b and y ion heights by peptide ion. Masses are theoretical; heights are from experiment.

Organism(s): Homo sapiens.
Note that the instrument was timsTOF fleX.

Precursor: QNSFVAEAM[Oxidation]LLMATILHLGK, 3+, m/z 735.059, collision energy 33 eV
548.831 100 y10^2
647.315 44 b6
680.445 23 y6
781.493 26 y7
814.449 39 y15^2
852.530 43 y8
863.983 56 y16^2
983.571 63 y9
1209.739 26 y11

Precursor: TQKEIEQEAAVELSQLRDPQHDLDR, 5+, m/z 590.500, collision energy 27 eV
365.193 25 b6^2
403.230 53 y3
429.222 13 b7^2
440.717 55 y7^2
493.743 49 b8^2
518.257 13 y4
529.262 34 b9^2
600.335 19 b5
632.823 28 y10^2
655.316 13 y5
696.853 58 y11^2
729.378 46 b6
735.378 40 b13^2
740.369 52 y12^2
783.374 44 y6
796.911 25 y13^2
857.436 23 b7
861.432 100 y14^2
880.427 11 y7
899.465 25 b16^2
910.966 51 y15^2
946.485 48 y16^2
982.003 20 y17^2
986.479 6 b8
995.454 67 y8
1046.525 46 y18^2
1110.554 35 y19^2
1128.553 27 b10

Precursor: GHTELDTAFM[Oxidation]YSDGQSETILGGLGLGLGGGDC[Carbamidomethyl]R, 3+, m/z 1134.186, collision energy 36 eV
507.198 32 y4
564.219 50 y5
621.241 70 y6
653.289 79 b6
734.325 91 y7
791.346 80 y8
835.344 69 b15^2
961.452 67 y10
993.905 81 b18^2
1106.989 90 b20^2
1131.557 69 y12
1135.500 61 b21^2
1188.579 46 y13
1220.552 67 b23^2
1249.063 77 b24^2
1301.663 40 y14
1305.605 46 b25^2
1390.658 58 b27^2
1419.169 100 b28^2
1476.190 56 b30^2

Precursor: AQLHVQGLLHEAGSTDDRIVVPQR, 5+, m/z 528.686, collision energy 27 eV
303.178 14 y2
400.230 33 y3
434.280 48 y7^2
450.246 25 b4
491.793 40 y8^2
549.314 15 b5
598.367 30 y5
599.831 51 y10^2
671.857 100 y12^2
677.865 59 b13^2
707.376 46 y13^2
711.451 35 y6
734.394 27 b7
771.897 95 y14^2
771.905 34 b15^2
840.427 40 y15^2
867.552 34 y7
960.562 34 b9
982.021 48 y18^2
1021.524 22 b19^2
1046.051 7 y19^2

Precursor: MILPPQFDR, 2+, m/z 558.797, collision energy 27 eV
358.216 14 b3
565.273 30 y4
662.326 39 y5
759.378 100 y6
872.462 28 y7
985.547 20 y8

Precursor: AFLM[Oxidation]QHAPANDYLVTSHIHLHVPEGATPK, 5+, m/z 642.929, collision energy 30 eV
473.272 23 y5
607.291 100 b5
699.367 51 y7
718.394 74 y13^2
812.434 55 y15^2
861.968 60 y16^2
888.425 54 b16^2
935.495 66 y9
1114.577 31 y20^2
1298.722 31 y12

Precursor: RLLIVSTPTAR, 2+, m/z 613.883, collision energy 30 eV
496.361 81 b4
632.336 100 y6
783.509 97 b7
957.573 95 y9
1070.657 41 y10

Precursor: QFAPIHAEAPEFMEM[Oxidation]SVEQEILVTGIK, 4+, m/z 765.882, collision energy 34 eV
260.197 73 y2
276.134 57 b2
347.171 47 b3
418.266 46 y4
444.224 58 b4
483.246 83 b9^2
517.334 66 y5
557.308 85 b5
565.327 100 y10^2
596.293 48 b11^2
630.419 97 y6
658.377 59 y12^2
669.828 89 b12^2
735.348 55 b13^2
743.503 48 y7
765.404 85 b7
799.869 59 b14^2
861.936 57 y15^2
872.545 47 y8
873.387 100 b15^2
894.447 26 b8
916.903 61 b16^2
965.484 41 b9
966.437 59 b17^2
1000.604 51 y9
1030.958 51 b18^2
1048.518 24 y18^2
1129.646 51 y10
1159.509 53 b20^2
1191.579 11 b11
1228.715 48 y11
1315.747 30 y12
1469.688 24 b13